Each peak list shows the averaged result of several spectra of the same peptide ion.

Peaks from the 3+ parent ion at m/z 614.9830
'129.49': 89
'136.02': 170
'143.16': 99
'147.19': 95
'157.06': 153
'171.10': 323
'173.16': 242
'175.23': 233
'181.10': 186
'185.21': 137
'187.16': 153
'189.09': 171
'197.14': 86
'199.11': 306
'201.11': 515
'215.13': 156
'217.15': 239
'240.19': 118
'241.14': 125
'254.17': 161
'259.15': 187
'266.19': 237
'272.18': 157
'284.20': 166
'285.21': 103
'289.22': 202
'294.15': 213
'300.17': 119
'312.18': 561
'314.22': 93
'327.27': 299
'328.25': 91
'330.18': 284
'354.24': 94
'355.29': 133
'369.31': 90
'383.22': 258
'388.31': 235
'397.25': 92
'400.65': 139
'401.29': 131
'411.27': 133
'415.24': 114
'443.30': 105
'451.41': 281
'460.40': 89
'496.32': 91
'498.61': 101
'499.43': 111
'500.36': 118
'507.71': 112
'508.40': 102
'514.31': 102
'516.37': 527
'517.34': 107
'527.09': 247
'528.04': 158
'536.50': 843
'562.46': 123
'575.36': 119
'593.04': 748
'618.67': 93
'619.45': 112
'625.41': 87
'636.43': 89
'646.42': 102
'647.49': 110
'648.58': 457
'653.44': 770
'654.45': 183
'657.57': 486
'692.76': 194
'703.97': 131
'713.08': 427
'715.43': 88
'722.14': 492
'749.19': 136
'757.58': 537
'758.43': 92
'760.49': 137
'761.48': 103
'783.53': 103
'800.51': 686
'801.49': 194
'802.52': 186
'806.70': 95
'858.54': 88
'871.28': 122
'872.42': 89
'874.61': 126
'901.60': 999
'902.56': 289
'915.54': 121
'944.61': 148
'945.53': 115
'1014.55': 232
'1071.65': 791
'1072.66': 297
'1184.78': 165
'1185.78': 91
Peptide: ESLAEELGLTFHQVNR 0.99
Explained intensity: 54% | Residues the ladder does not order: E1-S2
Fragment assignments: 175.23 (y1), 289.22 (y2), 388.31 (y3), 516.37 (y4), 653.44 (y5), 800.51 (y6), 901.60 (y7), 451.41 (y7²⁺), 1014.55 (y8), 1071.65 (y9), 536.50 (y9²⁺), 1184.78 (y10), 593.04 (y10²⁺), 657.57 (y11²⁺), 722.14 (y12²⁺), 757.58 (y13²⁺), 217.15 (b2), 401.29 (b4), 415.24 (b8²⁺), 272.18 (y2-NH3), 636.43 (y5-NH3), 648.58 (y11-H2O²⁺), 199.11 (b2-H2O), 312.18 (b3-H2O), 383.22 (b4-H2O), 517.34 (y4 M+1), 654.45 (y5 M+1), 801.49 (y6 M+1), 902.56 (y7 M+1), 1072.66 (y9 M+1), 1185.78 (y10 M+1)

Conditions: The sample is from Zea mays. Fragmented using HCD. The fragment scans are low resolution (about ±0.5 m/z).